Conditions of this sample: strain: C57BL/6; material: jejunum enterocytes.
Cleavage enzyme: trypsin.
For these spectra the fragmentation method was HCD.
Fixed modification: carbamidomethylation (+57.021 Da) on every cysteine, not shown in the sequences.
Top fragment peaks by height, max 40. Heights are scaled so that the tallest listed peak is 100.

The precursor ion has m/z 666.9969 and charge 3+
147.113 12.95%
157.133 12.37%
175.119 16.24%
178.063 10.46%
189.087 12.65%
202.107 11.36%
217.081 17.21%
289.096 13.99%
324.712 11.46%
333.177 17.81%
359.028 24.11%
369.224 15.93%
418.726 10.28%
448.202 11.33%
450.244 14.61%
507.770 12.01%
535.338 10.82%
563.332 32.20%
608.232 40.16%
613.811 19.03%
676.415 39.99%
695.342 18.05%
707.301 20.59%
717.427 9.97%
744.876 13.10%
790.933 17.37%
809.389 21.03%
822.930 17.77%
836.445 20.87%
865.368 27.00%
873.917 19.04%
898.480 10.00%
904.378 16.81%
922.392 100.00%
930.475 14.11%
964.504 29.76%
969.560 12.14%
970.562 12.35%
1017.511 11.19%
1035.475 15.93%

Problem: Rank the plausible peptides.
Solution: ALQHIICQLGGTVCDGEK
Posterior probability: 99%

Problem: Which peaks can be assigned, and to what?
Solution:
922.392 → y9
608.232 → y5
676.415 → b6
563.332 → b5
964.504 → b8
865.368 → y8
836.445 → b7
707.301 → y6
333.177 → y3
904.378 → y9-H2O
1035.475 → y10
450.244 → b4
289.096 → internal CQ
147.113 → y1
157.133 → a2
448.202 → y4
535.338 → a5
418.726 → b7(2+)

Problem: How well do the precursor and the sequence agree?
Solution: Theoretical m/z 666.9960; mass error +1.3 ppm.

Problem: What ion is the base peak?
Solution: The peak at m/z 922.392 is y9: the last 9 residues (GGTVCDGEK), charge 1+.